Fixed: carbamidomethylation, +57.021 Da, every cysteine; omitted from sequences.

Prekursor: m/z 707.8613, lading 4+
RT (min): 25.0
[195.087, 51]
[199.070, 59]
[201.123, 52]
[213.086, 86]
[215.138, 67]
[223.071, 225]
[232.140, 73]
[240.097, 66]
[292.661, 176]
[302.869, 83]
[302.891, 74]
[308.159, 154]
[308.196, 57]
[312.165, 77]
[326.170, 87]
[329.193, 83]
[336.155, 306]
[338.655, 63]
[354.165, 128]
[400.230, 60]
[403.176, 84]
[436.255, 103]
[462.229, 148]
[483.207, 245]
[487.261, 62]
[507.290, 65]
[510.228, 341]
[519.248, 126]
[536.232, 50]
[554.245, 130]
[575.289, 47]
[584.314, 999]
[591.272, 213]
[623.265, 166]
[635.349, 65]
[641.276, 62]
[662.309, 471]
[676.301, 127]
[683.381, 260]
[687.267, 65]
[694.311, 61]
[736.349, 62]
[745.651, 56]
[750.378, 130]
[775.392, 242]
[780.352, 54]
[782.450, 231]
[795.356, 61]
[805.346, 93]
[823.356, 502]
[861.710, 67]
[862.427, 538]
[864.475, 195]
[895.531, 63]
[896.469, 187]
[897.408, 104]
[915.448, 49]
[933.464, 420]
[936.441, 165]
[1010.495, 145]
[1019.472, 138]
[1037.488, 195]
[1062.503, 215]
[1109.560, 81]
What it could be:
#1 HGLSDPSEITPPIQAQDM[+15.9949]IVVPSAPGR, almost certain
Chemical formula: C122H198N34O41S
Calculated monoisotopic mass: 2827.4174 Da
Matched intensity: 50%
Protein match: Myomesin 2 (Myom2, Q14BI5)
Residues: 591-617
Species: Mus musculus
Order not shown by the fragments: H1-G2, L3-D5, P6-S7, P11-M18, G26-R27
What each peak is: y6 (584.314), b8 (823.356), b5 (510.228), y7 (683.381), y8 (782.450), b10 (1037.488), y17-CH4SO^2 (864.475), y17^2 (896.469), y6^2 (292.661), b9 (936.441), b10-H2O (1019.472), b7-H2O (676.301), b10^2 (519.248), internal PPIQ (436.255), b8-H2O (805.346), internal DP (213.086), b8-H2O^2 (403.176), y3 (329.193), y3-NH3 (312.165), y2 (232.140), internal IT (215.138), internal PPIQAQ (635.349), internal PPIQA (507.290), b7-H2O^2 (338.655), y9 (895.531), y5 (487.261), a8 (795.356), b7 (694.311), y4 (400.230), internal PPI (308.196), internal LS (201.123), b2 (195.087)

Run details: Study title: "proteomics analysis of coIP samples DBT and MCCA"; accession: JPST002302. Organism of origin: Mus musculus. Sample conditions: genotype: wild type; treatment: anti-MCCA antibody pull-down. Digest: trypsin. Fragmentation: HCD; instrument: Q Exactive.